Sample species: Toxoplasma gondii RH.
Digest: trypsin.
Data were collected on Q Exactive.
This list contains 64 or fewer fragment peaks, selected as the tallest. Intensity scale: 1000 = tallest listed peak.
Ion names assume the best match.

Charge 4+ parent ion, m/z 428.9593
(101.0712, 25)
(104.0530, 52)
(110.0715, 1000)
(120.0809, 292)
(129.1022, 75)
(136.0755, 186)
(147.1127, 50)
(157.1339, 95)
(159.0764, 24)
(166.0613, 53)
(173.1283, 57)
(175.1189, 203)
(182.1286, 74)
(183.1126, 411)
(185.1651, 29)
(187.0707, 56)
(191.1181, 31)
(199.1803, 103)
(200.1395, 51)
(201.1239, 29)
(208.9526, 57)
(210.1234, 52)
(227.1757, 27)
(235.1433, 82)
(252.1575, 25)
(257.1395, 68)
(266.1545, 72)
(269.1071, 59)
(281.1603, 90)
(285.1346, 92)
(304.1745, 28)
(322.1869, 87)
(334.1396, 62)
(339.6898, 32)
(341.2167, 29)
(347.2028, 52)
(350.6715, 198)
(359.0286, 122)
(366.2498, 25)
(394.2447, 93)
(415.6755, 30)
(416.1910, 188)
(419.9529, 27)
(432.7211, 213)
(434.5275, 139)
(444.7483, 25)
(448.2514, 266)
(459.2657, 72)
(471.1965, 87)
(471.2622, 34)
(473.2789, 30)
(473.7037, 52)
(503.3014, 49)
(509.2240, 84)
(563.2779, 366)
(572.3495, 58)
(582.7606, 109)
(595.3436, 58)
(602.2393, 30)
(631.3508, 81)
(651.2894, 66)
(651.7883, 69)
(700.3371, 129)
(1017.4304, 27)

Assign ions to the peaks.
175.12 is y1 +R, 347.20 is y3 +AT, 448.25 is y4 +T, 563.28 is y5 +D, 700.34 is y6 +H, 350.67 is y6++, 416.19 is y7++ +M, 473.70 is y8++ +D, 509.22 is y9++ +A, 582.76 is y10++ +F, 651.29 is y11++ +H, 434.53 is y11+++, 210.12 is b2-H2O, 281.16 is b3-H2O, 394.24 is b4-H2O, 266.15 is b5-H2O++, 339.69 is b6-H2O++, 432.72 is b8-H2O++, 101.07 is a1, 200.14 is a2, 159.08 is int(AD-CO), 187.07 is int(AD), 257.14 is int(HF-CO), 269.11 is int(MH), 285.13 is int(HF), 322.19 is int(AIH), 334.14 is int(FAD), 471.20 is int(HFAD), 104.05 is Imm-M, 110.07 is Imm-H, 120.08 is Imm-F, 651.79 is y11++ 13C

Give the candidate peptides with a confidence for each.
QVAIHFADMHDTATR
Certainty: confident, 99%

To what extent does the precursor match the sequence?
The calculated m/z comes out at 428.9598, for an error of -1.1 ppm.